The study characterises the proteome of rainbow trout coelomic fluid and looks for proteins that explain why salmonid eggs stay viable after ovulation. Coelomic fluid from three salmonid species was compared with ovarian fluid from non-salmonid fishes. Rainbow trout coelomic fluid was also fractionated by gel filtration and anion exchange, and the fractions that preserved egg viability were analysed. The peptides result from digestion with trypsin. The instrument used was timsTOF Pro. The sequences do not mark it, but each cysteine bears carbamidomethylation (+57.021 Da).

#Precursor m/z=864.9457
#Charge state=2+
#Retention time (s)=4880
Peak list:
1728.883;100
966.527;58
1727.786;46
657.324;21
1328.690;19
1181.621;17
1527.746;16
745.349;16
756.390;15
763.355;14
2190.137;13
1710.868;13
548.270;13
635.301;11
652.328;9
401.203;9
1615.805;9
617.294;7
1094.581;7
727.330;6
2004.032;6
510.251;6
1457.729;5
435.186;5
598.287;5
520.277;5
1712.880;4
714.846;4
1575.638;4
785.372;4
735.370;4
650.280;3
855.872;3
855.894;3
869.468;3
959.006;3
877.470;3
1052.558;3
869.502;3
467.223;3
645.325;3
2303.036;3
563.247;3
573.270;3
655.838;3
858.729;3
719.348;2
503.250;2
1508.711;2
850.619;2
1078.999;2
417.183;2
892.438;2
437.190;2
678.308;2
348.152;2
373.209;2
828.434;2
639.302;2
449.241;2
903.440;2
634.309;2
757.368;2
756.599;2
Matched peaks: 510.25 y4, 657.32 y5 +F, 756.39 y6 +V, 869.47 y7 +I, 966.53 y8 +P, 1094.58 y9 +Q, 1181.62 y10 +S, 1328.69 y11 +F, 1457.73 y12 +E, 1615.81 y14 +SA, 401.20 b4, 548.27 b5 +F, 635.30 b6 +S, 763.36 b7 +Q, 639.30 y5-H2O, 655.84 y11-H2O²⁺, 617.29 b6-H2O, 745.35 b7-H2O, 373.21 a4, 520.28 a5, 735.37 a7, 1728.88 p, 348.15 internal AEF, 435.19 internal SAEF
Ranked matches:
  LSAEFSQPIVFEFSK: near certain
Mods: none
Chemical formula: C82H121N17O24
Calculated mass: 1727.8770 Da
Precursor mass error: -0.1 ppm
Explained intensity: 64%
Cleavages seen: 10 of 14
Precursor neutral mass: 1727.877 Da
Residues the ladder does not order: S2-A3, E12-K15